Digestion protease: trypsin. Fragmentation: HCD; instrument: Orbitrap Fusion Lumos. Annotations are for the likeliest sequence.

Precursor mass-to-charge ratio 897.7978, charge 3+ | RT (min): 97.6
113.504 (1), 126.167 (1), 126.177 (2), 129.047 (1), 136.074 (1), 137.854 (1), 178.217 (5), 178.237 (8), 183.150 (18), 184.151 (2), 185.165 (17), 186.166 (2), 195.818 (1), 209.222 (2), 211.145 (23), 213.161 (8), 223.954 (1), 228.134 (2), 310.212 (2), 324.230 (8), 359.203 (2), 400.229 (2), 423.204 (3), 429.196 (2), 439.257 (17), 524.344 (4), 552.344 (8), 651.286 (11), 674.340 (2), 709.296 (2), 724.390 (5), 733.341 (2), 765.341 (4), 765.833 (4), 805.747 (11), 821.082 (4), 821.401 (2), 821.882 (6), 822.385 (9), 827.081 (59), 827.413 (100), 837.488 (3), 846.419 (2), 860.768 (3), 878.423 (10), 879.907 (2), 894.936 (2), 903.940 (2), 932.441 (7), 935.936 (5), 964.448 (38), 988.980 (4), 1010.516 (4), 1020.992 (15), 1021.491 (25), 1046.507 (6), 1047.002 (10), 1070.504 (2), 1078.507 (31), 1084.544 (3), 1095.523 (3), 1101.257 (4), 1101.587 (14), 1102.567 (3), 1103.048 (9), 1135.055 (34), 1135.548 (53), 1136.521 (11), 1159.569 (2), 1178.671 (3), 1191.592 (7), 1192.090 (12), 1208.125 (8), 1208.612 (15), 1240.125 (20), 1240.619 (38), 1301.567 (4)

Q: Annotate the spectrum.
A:
  423.204 y3 +TM(ox)R
  1301.567 y11
  651.286 y11^2
  765.341 y13^2 +ID
  821.882 y14^2 +I
  878.423 y15^2 +I
  935.936 y16^2 +D
  964.448 y17^2 +G
  1020.992 y18^2 +I
  1078.507 y19^2 +D
  1135.055 y20^2 +L
  1191.592 y21^2 +L
  1240.125 y22^2 +P
  827.081 y22^3
  213.161 b2 +LV
  310.212 b3 +P
  359.203 y3-64
  733.341 y13-64^2
  846.419 y15-64^2
  903.940 y16-64^2
  1046.507 y19-64^2
  1103.048 y20-64^2
  1208.125 y22-64^2
  185.165 a2
  324.230 int PLL
  439.257 int PLLD
  552.344 int PLLDI
  136.074 Imm-Y
  822.385 y14^2 M+1
  827.413 y22^3 M+1
  1021.491 y18^2 M+1
  1047.002 y19-64^2 M+1
  1135.548 y20^2 M+1
  1192.090 y21^2 M+1
  1240.619 y22^2 M+1

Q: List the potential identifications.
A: LVPLLDIGDIIIDGGNSEYRDTM(ox)R - 99%